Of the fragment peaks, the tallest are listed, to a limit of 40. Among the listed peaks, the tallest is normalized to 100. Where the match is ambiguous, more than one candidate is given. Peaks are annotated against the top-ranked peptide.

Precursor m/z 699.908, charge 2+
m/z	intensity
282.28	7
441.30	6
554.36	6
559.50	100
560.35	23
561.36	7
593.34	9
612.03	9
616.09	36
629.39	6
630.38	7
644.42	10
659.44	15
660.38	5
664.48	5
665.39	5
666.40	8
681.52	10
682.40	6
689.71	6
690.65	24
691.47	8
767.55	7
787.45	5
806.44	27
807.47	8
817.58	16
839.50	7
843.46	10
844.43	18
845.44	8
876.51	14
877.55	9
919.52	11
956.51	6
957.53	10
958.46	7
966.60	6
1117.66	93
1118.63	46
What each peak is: [(560.35, "y5"), (659.44, "y6"), (806.44, "y7"), (919.52, "y8"), (1117.66, "y10"), (559.50, "y10 2+"), (616.09, "y11 2+"), (664.48, "y12 2+"), (282.28, "b3"), (593.34, "b6"), (839.50, "b8"), (561.36, "y5 isotope"), (660.38, "y6 isotope"), (807.47, "y7 isotope"), (1118.63, "y10 isotope")]
Best candidate: APIPTLFVGSIQR
How sure: confident, 99%
Could also be: none
Mods: none | Share of listed intensity explained: 64% | Bond coverage: 7 of 12 | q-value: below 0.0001 | Measured neutral mass: 1397.801 Da | Order taken from the database: P4-T5, G9-R13

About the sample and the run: organism=Magallana gigas. Conditions of this sample: material: gill mitochondria; extract: phosphoprotein-enriched mitochondrial proteins. The peptides come from proteins digested with trypsin. Fragment m/z values are accurate only to about 0.5.